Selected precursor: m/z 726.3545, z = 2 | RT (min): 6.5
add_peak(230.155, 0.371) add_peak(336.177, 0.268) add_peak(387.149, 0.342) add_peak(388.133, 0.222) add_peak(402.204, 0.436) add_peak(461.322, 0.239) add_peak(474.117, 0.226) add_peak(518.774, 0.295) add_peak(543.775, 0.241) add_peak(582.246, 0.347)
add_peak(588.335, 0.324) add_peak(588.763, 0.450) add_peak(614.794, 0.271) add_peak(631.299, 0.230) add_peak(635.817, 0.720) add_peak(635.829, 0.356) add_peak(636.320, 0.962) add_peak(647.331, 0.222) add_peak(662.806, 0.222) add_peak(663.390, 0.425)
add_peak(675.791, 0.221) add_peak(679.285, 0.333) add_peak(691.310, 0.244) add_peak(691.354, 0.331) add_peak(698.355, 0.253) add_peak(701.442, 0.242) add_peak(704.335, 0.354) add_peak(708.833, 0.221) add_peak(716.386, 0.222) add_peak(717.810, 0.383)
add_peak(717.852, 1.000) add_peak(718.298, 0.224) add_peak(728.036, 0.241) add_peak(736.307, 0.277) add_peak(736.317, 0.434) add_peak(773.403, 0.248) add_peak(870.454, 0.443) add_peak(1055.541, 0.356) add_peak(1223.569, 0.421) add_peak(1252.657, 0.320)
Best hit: TKKTEQGPPSSEY (fairly high, 90%)
Elemental formula: C62H98N16O24
Theoretical neutral mass: 1450.6940 Da
Explained intensity: 40%
Backbone bonds with an ion: 5 of 12
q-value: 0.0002
Protein: Ornithine aminotransferase, mitochondrial (Oat, P29758)
Position in protein: 30-42
Order not shown by the fragments: T1-E5, P9-E12
Assignments:
| m/z | ion |
|---|---|
| 582.246 | y5 |
| 679.285 | y6 |
| 736.317 | y7 |
| 588.335 | b5 |
| 716.386 | b6 |
| 773.403 | b7 |
| 870.454 | b8 |
| 635.817 | b12^2 |
| 718.298 | y7-H2O |
| 518.774 | b10-H2O^2 |
| 717.852 | parent-NH3^2 |
| 636.320 | b12^2 isotope |

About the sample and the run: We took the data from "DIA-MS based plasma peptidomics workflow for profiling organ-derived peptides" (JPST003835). The origin of the sample is Mus musculus. Recorded for this sample: material: liver; extract: endogenous peptide extract. No protease was added before measurement. Instrument | timsTOF HT.